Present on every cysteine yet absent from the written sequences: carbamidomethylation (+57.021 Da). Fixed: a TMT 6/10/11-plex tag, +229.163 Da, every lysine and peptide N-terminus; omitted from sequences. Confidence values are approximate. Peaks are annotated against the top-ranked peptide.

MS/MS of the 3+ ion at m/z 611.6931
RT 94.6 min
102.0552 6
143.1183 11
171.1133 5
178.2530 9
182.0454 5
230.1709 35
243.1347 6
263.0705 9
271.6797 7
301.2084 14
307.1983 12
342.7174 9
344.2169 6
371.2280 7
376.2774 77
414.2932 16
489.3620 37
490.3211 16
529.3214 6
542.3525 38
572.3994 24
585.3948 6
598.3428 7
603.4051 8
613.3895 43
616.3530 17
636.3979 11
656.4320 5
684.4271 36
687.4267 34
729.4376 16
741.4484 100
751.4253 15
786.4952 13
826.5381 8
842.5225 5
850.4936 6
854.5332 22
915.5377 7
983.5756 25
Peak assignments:
y1 +K 376.2774
y2 +I 489.3620
y3 +M[+15.9949] 636.3979
y4 +N[+0.9840] 751.4253
y5 +V 850.4936
b1 +A 301.2084
b2 +L 414.2932
b3 +Q 542.3525
b4 +A 613.3895
b5 +A 684.4271
b6 +G 741.4484
b7 +L 854.5332
b8 +E 983.5756
y3-CH4SO 572.3994
y4-CH4SO 687.4267
y5-CH4SO 786.4952
y6-CH4SO 915.5377
a4 585.3948
a5 656.4320
a7 826.5381
internal-GL-CO 143.1183
internal-GL 171.1133
internal-LE 243.1347
internal-N[+0.9840]M[+15.9949] 263.0705
Imm-E 102.0552
tag ion 230.1709
Top hit: ALQAAGLEVN[+0.9840]M[+15.9949]IK
Estimated confidence: high
Calculated monoisotopic mass: 1832.0483 Da; Share of listed intensity explained: 82%; Cleavages seen: 12 of 12; Stretches of unproven order: none

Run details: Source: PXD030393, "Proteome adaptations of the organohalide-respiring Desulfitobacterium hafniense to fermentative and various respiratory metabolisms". Source species: Desulfitobacterium hafniense DCB-2. Sample details: strain: DCB-2; material: cells; extract: OFF-Gel peptide fraction; fraction: 02. Cleavage enzyme: trypsin. Spectra were recorded on Orbitrap Fusion Lumos using HCD fragmentation.